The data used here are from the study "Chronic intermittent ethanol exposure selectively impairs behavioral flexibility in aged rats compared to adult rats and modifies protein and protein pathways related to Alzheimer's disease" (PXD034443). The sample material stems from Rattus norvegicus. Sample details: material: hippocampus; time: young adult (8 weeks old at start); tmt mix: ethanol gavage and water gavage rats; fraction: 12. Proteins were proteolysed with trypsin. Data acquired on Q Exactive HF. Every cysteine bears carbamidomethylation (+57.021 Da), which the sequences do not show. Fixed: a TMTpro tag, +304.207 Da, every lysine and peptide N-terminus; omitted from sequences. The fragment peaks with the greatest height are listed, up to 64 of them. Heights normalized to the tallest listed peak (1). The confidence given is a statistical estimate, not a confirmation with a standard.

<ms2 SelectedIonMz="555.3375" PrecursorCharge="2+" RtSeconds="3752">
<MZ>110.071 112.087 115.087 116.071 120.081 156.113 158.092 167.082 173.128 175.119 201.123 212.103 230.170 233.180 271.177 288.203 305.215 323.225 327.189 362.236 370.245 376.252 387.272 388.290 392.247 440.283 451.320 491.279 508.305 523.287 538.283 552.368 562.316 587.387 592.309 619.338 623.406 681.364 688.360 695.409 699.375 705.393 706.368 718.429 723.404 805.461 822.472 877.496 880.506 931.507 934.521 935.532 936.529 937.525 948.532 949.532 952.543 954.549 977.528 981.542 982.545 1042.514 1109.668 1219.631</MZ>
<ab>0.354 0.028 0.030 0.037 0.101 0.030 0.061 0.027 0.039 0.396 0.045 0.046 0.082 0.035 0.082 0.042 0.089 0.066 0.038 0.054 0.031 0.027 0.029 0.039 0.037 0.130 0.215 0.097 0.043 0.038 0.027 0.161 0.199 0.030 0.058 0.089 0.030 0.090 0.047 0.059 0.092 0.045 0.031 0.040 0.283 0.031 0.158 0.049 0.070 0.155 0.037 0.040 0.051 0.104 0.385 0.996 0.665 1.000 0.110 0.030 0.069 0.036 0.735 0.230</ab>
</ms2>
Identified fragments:
- y1, 175.12
- y2, 288.20
- y3, 387.27
- y5, 587.39
- y6, 718.43
- b1, 392.25
- b2, 523.29
- b4, 723.40
- b5, 822.47
- y1-17, 158.09
- y2-17, 271.18
- y3-17, 370.25
- b3-18, 592.31
- b4-18, 705.39
- a4, 695.41
- precursor, 1109.67
- immonium R-17, 112.09
- tag ion, 305.22
Sequences that fit:
1. SMSIVLR, probability 99%
Calculated mass: 1108.6599 Da | Explained intensity: 26% | Cleavages seen: 5 of 6 | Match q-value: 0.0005 | Order not shown by the fragments: S3-I4